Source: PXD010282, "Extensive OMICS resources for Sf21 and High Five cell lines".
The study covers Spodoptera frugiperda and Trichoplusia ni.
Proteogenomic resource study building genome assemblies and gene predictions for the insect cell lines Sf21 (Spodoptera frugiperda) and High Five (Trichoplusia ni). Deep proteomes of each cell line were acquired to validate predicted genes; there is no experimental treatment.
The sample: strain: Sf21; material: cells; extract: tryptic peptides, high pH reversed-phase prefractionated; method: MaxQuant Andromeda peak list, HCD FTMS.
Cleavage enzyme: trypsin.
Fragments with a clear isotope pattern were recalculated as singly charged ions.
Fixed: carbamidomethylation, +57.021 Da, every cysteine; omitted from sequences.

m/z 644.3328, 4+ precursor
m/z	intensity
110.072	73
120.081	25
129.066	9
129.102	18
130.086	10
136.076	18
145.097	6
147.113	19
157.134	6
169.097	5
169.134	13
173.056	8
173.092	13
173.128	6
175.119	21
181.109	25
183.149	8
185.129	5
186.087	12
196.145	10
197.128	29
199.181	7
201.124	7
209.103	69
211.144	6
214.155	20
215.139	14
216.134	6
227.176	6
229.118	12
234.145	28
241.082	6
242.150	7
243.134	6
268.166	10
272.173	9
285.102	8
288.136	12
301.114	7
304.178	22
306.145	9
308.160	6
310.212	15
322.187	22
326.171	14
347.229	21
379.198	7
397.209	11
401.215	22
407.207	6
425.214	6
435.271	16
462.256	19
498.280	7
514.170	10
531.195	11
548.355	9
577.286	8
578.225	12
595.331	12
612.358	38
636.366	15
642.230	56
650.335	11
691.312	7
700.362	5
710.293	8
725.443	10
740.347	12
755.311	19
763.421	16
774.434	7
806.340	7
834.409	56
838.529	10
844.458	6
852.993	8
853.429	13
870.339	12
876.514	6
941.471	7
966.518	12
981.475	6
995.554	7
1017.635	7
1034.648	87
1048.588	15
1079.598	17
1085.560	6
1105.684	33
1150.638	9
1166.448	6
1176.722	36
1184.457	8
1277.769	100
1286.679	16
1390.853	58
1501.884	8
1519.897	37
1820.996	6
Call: HM[Oxidation]DGGQIDGQEITAAPVLIPSRPR
Probability correct: 99%
Modifications: oxidation on M2; Share of listed intensity explained: 54%; Cleavages seen: 16 of 23; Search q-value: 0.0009; Measured neutral mass: 2573.302 Da; Residues whose order the peaks leave open: H1-M2, D3-G5, G9-Q10, P16-V17, P20-R22
Peak labels:
175.119	y1
272.173	y2
612.358	y5
725.443	y6
838.529	y7
1034.648	y9
1105.684	y10
1176.722	y11
1277.769	y12
1390.853	y13
1519.897	y14
852.993	y16^2
285.102	b2
514.170	b5
642.230	b6
755.311	b7
870.339	b8
1184.457	b11
498.280	y4-NH3
595.331	y5-NH3
1501.884	y14-H2O
691.312	b7-CH4SO
806.340	b8-CH4SO
1166.448	b11-H2O
145.097	internal TA-CO
169.097	internal AP
169.134	internal PV-CO
173.056	internal DG
173.092	internal TA
183.149	internal IP-CO
186.087	internal GQ
197.128	internal PV
199.181	internal LI-CO
201.124	internal ID-CO
211.144	internal IP
214.155	internal QI-CO
215.139	internal IT
227.176	internal LI
229.118	internal ID
242.150	internal QI
243.134	internal EI
268.166	internal APV
301.114	internal DGQ
310.212	internal PVL
110.072	imm. H